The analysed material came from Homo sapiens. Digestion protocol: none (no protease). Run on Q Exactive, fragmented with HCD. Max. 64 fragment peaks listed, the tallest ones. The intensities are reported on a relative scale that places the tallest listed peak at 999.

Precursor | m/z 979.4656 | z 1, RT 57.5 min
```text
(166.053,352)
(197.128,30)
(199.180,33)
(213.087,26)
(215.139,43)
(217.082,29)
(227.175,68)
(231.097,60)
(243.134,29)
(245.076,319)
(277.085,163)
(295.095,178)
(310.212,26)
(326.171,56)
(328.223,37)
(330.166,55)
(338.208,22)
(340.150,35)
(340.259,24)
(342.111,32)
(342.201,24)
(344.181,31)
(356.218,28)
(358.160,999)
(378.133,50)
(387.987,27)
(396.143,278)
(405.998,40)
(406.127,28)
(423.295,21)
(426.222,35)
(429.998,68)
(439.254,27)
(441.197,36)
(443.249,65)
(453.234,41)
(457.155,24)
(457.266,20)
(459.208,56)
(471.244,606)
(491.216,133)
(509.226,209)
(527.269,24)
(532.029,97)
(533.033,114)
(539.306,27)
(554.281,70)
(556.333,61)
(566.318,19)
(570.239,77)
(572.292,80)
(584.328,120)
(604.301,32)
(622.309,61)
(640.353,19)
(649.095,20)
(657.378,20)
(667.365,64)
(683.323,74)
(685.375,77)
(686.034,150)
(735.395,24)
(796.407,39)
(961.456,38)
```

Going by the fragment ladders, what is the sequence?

The precursor has m/z 979.4656 and charge 1+, which gives a neutral mass of 978.458 Da.

y ladder, read from the C-terminal end, beginning with water plus a proton (19.018):
y1 166.053: +147.035 = M(+15.99)
y2 295.095: +129.042 = E
y3 396.143: +101.048 = T
y4 509.226: +113.083 = L/I
y5 622.309: +113.083 = L/I
y6 735.395: +113.086 = L/I
Step from the final y ion to the whole peptide (MH+): 244.07 = a gap that may be D + E, or M(+15.99) + P (this step gives no order)

Series: b; read from: N-terminus; start: a proton (1.007):
b2 245.076: +244.069 = a gap that may be D + E, or M(+15.99) + P (this step gives no order)
b3 358.160: +113.084 = L/I
b4 471.244: +113.084 = L/I
b5 584.328: +113.084 = L/I
b6 685.375: +101.047 = T
Going from the last b ion to the whole peptide (MH+ minus water): 276.08 = a gap that may be E + M(+15.99) (this step gives no order)

Partial sequence: <244.069>LLLTEM(+15.99). Any L could be I.

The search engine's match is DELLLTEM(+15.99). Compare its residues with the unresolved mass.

244.069 = DE (calculated 244.070)
Peptide mass: 978.458 Da (calculated).

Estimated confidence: 0.99
Explained peaks:
* 166.05 = y1+
* 197.13 = LT-H2O internal
* 199.18 = LL-CO internal
* 215.14 = LT internal
* 217.08 = a2+
* 227.18 = LL internal
* 231.10 = y2-CH4SO+
* 243.13 = EL internal
* 245.08 = b2+
* 277.09 = y2-H2O+
* 295.10 = y2+
* 310.21 = LLT-H2O internal
* 326.17 = LTE-H2O internal
* 328.22 = LLT internal
* 330.17 = a3+
* 338.21 = ELL-H2O internal
* 340.26 = LLL internal
* 344.18 = LTE internal
* 356.22 = ELL internal
* 358.16 = b3+
* 378.13 = y3-H2O+
* 396.14 = y3+
* 443.25 = a4+
* 453.23 = b4-H2O+
* 457.27 = LLTE internal
* 471.24 = b4+
* 491.22 = y4-H2O+
* 509.23 = y4+
* 556.33 = a5+
* 566.32 = b5-H2O+
* 584.33 = b5+
* 604.30 = y5-H2O+
* 622.31 = y5+
* 657.38 = a6+
* 667.37 = b6-H2O+
* 685.38 = b6+
* 735.40 = y6+
* 796.41 = b7-H2O+
* 961.46 = parent-H2O+